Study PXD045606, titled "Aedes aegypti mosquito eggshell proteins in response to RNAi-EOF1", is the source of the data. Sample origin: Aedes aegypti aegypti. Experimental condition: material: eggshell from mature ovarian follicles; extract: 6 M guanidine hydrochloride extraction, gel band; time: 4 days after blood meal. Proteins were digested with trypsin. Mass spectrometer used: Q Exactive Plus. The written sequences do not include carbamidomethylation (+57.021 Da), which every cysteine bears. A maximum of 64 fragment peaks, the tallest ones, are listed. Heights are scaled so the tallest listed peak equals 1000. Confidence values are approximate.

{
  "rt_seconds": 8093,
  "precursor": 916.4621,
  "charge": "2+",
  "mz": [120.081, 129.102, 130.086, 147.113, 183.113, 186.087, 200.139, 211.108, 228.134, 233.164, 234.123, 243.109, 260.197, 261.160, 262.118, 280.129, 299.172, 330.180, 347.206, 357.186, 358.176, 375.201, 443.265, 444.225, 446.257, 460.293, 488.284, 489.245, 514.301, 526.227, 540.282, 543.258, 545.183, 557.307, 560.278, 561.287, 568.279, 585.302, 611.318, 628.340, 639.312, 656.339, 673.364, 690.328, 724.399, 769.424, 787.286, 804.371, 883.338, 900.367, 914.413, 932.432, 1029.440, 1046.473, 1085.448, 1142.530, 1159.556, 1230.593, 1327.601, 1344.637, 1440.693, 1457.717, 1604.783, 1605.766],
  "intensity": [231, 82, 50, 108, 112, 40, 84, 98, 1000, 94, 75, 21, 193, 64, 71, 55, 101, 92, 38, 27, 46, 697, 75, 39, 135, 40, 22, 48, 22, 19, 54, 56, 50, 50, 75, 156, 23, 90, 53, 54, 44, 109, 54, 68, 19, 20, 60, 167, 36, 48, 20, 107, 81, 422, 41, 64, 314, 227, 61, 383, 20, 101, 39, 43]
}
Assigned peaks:
- y1 +K, 147.113
- y2 +L, 260.197
- y4 +AD, 446.257
- y5 +D, 561.287
- y6 +E, 690.328
- y7 +N, 804.371
- y8 +Q, 932.432
- y9 +N, 1046.473
- y10 +L, 1159.556
- y11 +A, 1230.593
- y12 +N, 1344.637
- y14 +FL, 1604.783
- b2 +LN, 228.134
- b3 +F, 375.201
- b4 +L, 488.284
- b6 +NA, 673.364
- y1-18, 129.102
- y1-17, 130.086
- y8-18, 914.413
- y9-17, 1029.440
- y10-17, 1142.530
- y12-17, 1327.601
- b2-17, 211.108
- b3-17, 358.176
- b5-17, 585.302
- b6-17, 656.339
- b7-17, 769.424
- a2, 200.139
- a3, 347.206
- a4, 460.293
- internal NA, 186.087
- internal FL-28, 233.164
- internal NF-28, 234.123
- internal NQ, 243.109
- internal FL, 261.160
- internal NF, 262.118
- internal LNA, 299.172
- internal NFLN, 489.245
- immonium F, 120.081
Potential peptides:
1. LNFLNALNQNEDADLK (confidence 99%)
Elemental formula: C79H126N22O28 | Calculated monoisotopic mass: 1830.9112 Da | Mass error: -0.8 ppm | Intensity explained: 82% | Bonds covered: 13 of 15 | Observed mass: 1830.910 Da | Order not fixed by the main ion series: L1-N2, A13-D14